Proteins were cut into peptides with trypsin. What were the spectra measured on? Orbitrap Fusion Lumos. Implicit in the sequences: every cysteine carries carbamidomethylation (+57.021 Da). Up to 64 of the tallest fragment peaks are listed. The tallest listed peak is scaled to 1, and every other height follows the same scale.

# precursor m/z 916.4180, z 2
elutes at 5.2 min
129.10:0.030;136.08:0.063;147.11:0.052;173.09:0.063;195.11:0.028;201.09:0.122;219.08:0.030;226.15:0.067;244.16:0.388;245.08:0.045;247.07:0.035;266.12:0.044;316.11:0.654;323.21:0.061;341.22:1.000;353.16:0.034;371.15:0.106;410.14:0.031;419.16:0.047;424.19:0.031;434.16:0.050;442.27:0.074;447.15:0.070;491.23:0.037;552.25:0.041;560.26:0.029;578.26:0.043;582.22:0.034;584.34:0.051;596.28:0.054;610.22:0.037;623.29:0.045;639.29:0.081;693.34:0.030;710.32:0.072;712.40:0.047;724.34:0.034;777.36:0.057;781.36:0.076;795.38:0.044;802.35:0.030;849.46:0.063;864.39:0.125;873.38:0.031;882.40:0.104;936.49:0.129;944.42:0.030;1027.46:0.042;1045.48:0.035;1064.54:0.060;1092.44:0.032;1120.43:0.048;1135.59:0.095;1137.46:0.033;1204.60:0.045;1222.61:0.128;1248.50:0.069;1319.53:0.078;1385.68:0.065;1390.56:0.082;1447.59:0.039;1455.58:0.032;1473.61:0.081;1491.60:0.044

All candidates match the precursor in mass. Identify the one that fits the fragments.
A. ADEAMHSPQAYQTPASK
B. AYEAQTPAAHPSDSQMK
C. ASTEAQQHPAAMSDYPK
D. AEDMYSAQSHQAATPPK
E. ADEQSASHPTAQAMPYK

Answer D: AEDMYSAQSHQAATPPK. Matched b and y ion counts: 2 for A, 1 for B, 3 for C, 22 for D and 2 for E.

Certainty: confident
Annotated peaks: {"y1": 147.11, "y2": 244.16, "y3": 341.22, "y4": 442.27, "y6": 584.34, "y7": 712.40, "y8": 849.46, "y9": 936.49, "y10": 1064.54, "y11": 1135.59, "y12": 1222.61, "y13": 1385.68, "y13²⁺": 693.34, "b2": 201.09, "b3": 316.11, "b4": 447.15, "b5": 610.22, "b10": 1120.43, "b11": 1248.50, "b12": 1319.53, "b13": 1390.56, "b14": 1491.60, "y1-H2O": 129.10, "y2-H2O": 226.15, "y3-H2O": 323.21, "y12-H2O": 1204.60, "b14-H2O": 1473.61, "a2": 173.09, "a4": 419.16, "a5": 582.22, "a10": 1092.44, "internal PP": 195.11, "internal DM-CO": 219.08, "internal ED": 245.08, "internal DM": 247.07, "internal QSH": 353.16, "internal DMY": 410.14, "internal AQSH": 424.19, "immonium Y": 136.08}